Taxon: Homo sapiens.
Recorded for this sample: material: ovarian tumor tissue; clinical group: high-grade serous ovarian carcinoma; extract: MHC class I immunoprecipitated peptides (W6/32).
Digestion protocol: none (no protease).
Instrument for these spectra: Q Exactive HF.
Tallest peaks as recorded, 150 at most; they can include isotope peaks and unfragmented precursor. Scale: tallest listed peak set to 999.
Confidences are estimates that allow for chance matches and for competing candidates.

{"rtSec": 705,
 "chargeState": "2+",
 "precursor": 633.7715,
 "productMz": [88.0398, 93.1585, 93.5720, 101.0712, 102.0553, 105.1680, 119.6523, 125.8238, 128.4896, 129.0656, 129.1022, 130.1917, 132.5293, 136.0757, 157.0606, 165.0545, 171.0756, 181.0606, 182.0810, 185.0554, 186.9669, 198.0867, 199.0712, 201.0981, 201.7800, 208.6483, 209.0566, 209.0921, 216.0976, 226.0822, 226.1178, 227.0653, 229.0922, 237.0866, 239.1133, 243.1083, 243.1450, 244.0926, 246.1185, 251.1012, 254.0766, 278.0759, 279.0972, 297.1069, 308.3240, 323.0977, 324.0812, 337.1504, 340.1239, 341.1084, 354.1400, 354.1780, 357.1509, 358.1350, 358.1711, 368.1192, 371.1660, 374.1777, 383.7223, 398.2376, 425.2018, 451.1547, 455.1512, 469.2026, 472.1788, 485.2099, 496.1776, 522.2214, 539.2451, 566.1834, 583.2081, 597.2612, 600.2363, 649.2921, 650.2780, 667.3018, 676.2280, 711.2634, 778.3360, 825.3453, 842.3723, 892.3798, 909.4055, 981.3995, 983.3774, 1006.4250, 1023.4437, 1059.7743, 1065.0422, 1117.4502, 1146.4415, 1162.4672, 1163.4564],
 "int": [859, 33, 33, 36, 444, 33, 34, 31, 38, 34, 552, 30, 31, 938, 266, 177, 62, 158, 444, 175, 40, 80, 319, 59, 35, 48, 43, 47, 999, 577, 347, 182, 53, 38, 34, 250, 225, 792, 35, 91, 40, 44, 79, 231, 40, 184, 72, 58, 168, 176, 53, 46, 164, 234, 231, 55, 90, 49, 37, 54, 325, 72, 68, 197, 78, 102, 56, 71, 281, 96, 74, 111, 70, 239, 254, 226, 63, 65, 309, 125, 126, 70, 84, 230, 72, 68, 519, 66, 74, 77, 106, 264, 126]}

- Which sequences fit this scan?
  1. NENNQQNKDY: 99%

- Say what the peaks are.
  88.04 immonium D, 101.07 immonium Q, 102.06 immonium E, 136.08 immonium Y, 182.08 y1, 201.10 internal-NN-CO, 216.10 a2, 226.08 b2-H2O, 227.07 b2-NH3, 229.09 internal-NN, 243.11 internal-NQ, 243.15 internal-NK, 244.09 b2, 279.10 y2-H2O, 297.11 y2, 340.12 b3-H2O, 341.11 b3-NH3, 357.15 internal-NNQ, 358.14 b3, 358.17 internal-NKD, 371.17 internal-NQQ, 425.20 y3, 455.15 b4-NH3, 472.18 b4, 485.21 internal-NNQQ, 522.22 y4-NH3, 539.25 y4, 583.21 b5-NH3, 600.24 b5, 649.29 y5-H2O, 650.28 y5-NH3, 667.30 y5, 711.26 b6-NH3, 778.34 y6-NH3, 892.38 y7-NH3, 909.41 y7, 1006.43 y8-NH3, 1023.44 y8